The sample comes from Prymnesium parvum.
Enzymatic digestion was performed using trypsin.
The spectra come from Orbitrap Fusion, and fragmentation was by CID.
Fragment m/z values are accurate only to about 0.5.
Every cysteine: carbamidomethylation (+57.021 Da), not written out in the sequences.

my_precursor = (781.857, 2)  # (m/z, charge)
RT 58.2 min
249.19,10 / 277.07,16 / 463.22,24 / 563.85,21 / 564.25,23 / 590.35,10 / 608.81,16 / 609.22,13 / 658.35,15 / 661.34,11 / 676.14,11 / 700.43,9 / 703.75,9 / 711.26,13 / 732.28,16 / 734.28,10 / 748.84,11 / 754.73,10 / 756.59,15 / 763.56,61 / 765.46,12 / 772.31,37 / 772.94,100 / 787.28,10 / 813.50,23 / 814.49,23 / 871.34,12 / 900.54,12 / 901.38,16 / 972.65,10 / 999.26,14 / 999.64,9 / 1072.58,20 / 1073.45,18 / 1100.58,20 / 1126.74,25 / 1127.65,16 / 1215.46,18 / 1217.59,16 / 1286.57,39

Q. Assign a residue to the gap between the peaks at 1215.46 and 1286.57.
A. Observed difference: 71.11. Matching residue: alanine (A). Residue mass: 71.04.

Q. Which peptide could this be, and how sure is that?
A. YIADTGACFTTQSK
Probability correct: 99%
Other candidates: none

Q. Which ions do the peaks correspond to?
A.
| m/z | ion |
|---|---|
| 249.19 | a2+ |
| 277.07 | b2+ |
| 463.22 | y4+ or b4+ |
| 564.25 | y5+ or b5+ |
| 700.43 | y13++ |
| 711.26 | y6+ |
| 772.94 | precursor-H2O++ |
| 871.34 | y7+ |
| 999.26 | y9+ or b9+ |
| 1100.58 | y10+ or b10+ |
| 1215.46 | y11+ |
| 1286.57 | y12+ |